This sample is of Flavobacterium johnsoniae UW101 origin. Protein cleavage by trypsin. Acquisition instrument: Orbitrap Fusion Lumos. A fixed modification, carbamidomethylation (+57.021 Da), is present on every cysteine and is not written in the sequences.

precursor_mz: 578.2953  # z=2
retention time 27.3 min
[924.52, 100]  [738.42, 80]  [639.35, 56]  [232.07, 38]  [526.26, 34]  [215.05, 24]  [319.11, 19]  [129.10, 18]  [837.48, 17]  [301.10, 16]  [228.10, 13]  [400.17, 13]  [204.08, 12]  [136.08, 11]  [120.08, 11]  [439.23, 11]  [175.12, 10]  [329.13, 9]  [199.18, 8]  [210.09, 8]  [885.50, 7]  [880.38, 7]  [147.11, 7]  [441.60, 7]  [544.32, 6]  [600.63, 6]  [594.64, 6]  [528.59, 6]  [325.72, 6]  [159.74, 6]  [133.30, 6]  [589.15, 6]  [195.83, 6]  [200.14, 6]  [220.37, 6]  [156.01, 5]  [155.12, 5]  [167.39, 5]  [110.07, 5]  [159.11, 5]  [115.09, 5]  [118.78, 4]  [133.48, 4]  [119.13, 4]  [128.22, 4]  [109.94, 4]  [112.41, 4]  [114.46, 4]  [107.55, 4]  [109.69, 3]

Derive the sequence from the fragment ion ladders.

The precursor ion (m/z 578.2953, charge 2+) has a neutral mass of 1154.576 Da.

y series | from C-terminus | start H2O + H+ (19.018):
y1 175.12: +156.10 = R
y3 439.23: +264.11 = a gap (could be T + Y, in either order)
y4 526.26: +87.03 = S
y5 639.35: +113.09 = L/I
y6 738.42: +99.07 = V
y7 837.48: +99.06 = V
y8 924.52: +87.04 = S
The last y ion falls 231.06 short of MH+, which corresponds to a gap (could be A + C(+57.02), in either order)

b-ion series, N-terminus onward, starting at 1.007 (a proton):
b2 232.07: +231.06 = a gap (could be A + C(+57.02), in either order)
b3 319.11: +87.04 = S

Partial sequence: [231.06 Da]SVVLS[264.11 Da]R. I and L are not distinguished.

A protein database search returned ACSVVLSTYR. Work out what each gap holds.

The gap of 231.06 is AC(cam), calculated 231.068.
The gap of 264.11 is TY, calculated 264.111.
The whole peptide comes to 1154.575 Da, against 1154.576 measured.

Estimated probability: 99%
Identified fragments: 136.08 (immonium Y); 175.12 (y1); 204.08 (a2); 232.07 (b2); 301.10 (b3-H2O); 319.11 (b3); 400.17 (b4-H2O); 439.23 (y3); 526.26 (y4); 639.35 (y5); 738.42 (y6); 837.48 (y7); 924.52 (y8)